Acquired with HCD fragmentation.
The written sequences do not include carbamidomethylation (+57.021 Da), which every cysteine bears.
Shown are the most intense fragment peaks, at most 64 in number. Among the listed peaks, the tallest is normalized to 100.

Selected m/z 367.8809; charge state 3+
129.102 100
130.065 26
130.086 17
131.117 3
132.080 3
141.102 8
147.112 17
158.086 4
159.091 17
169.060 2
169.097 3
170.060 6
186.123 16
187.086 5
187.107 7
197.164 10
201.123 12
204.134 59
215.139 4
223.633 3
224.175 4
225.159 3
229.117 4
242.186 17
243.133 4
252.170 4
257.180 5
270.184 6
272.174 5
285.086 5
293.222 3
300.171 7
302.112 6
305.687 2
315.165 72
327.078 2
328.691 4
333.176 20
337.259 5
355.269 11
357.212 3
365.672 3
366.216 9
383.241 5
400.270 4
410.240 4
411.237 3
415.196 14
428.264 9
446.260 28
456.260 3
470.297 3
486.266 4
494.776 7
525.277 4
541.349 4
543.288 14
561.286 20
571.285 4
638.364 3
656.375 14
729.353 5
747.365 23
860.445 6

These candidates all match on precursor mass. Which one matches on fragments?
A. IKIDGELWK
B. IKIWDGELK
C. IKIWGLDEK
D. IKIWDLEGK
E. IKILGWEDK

D, that is, IKIWDLEGK.

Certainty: very strong, 99%
Marked peaks: y1-H2O = 129.102 | y3-H2O = 315.165 | y2 = 204.134 | y4 = 446.260 | y6 = 747.365 | y3 = 333.176 | y5 = 561.286 | y1-NH3 = 130.086 | Imm-W = 159.091 | y1 = 147.112 | b2 = 242.186 | y2-H2O = 186.123 | int(IWD) = 415.196 | b5 = 656.375 | int(KIWD) = 543.288 | int(DL-CO) = 201.123 | b3 = 355.269 | int(KIW) = 428.264 | y8^2+ = 494.776 | int(IW) = 300.171 | y2-NH3 = 187.107 | int(WD) = 302.112 | y7 = 860.445 | y6-H2O = 729.353 | int(IW-CO) = 272.174 | b3-H2O = 337.259 | b2-H2O = 224.175 | int(LE-CO) = 215.139 | int(LE) = 243.133 | int(DL) = 229.117 | y3-H2O^2+ = 158.086 | b4 = 541.349 | b5^2+ = 328.691 | y8-NH3^2+ = 486.266 | b2-NH3 = 225.159 | y4^2+ = 223.633 | y6-NH3^2+ = 365.672 | b5-H2O = 638.364